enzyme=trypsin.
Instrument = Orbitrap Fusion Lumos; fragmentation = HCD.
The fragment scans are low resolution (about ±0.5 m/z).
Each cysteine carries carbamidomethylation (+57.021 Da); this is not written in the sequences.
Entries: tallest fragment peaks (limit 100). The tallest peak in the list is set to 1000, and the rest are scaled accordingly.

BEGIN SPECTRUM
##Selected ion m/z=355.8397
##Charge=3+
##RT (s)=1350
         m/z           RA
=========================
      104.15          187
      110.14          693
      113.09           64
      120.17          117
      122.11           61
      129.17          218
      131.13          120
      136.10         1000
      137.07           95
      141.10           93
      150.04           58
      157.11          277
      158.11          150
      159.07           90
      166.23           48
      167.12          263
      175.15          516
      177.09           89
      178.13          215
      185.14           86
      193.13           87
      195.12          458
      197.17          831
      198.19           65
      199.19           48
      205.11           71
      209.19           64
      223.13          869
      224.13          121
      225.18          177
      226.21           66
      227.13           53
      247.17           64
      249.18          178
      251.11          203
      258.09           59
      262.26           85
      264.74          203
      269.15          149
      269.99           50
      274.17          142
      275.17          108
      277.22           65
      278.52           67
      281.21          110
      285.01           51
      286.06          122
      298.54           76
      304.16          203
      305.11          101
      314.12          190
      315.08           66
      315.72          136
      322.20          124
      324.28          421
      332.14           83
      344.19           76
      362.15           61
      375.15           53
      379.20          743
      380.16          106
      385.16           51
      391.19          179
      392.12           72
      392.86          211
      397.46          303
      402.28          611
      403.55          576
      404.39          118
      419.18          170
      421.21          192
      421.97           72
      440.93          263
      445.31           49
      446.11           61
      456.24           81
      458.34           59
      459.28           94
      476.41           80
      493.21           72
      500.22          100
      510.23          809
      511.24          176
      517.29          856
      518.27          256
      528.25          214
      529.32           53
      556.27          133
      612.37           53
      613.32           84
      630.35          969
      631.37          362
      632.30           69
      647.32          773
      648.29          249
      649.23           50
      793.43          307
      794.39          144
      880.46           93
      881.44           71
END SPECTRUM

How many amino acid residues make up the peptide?
The peptide has 9 residues.

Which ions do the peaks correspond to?
y1 +R (175.15) | y2 +F (322.20) | y3 +G (379.20) | y4 +M (510.23) | y5 +H (647.32) | y5^2 (324.28) | y6^2 +H (392.86) | y7^2 +G (421.21) | b2 +[Gln->pyro-Glu]-QL (225.18) | b4 +GH (419.18) | b5 +H (556.27) | b6^2 +M (344.19) | b8^2 +GF (446.11) | y1-H2O (157.11) | y2-H2O (304.16) | y3-NH3 (362.15) | a2 (197.17) | imm. M (104.15) | imm. H (110.14) | imm. F (120.17) | y3 M+1 (380.16) | y4 M+1 (511.24) | y5 M+1 (648.29)

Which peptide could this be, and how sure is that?
[Gln->pyro-Glu]-QLGHHMGFR
How sure: confident
Not ruled out: none in contention

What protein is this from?
Nebulin (NEB, P20929), residues 4259 to 4267.

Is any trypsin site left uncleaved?
There are none.